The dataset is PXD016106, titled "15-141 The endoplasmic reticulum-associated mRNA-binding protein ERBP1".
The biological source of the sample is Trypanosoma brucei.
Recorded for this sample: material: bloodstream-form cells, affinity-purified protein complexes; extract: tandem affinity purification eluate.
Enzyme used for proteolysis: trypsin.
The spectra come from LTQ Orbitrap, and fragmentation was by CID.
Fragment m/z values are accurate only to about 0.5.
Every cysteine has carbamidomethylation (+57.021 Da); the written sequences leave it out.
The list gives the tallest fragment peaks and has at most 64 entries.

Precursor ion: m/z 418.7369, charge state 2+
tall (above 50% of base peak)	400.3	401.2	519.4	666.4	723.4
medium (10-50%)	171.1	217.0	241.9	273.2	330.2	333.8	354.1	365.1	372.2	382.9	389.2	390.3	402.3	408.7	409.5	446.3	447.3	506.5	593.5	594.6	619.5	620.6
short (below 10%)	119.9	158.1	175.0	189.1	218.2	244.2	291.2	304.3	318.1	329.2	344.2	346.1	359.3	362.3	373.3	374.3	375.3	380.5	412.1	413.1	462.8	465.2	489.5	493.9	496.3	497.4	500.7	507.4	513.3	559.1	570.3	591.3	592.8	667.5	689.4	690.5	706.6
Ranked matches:
1) LGFFQPK (confidence 0.99)
PTMs: none
Formula: C42H61N9O9
Precursor error: +0.0 ppm
Matched intensity: 42%
Bonds covered: 5 of 6
Organism: Trypanosoma brucei
Order taken from the database: P6-K7
Assigned peaks: y5 666.4, y6 723.4, y4 519.4, p-H2O 2+ 409.5, b5 593.5, y5 2+ 333.8, y3 372.2, b2 171.1, b5 13C 594.6, b3 318.1, y2 244.2, b4 465.2, y6 2+ 362.3, y5 13C 667.5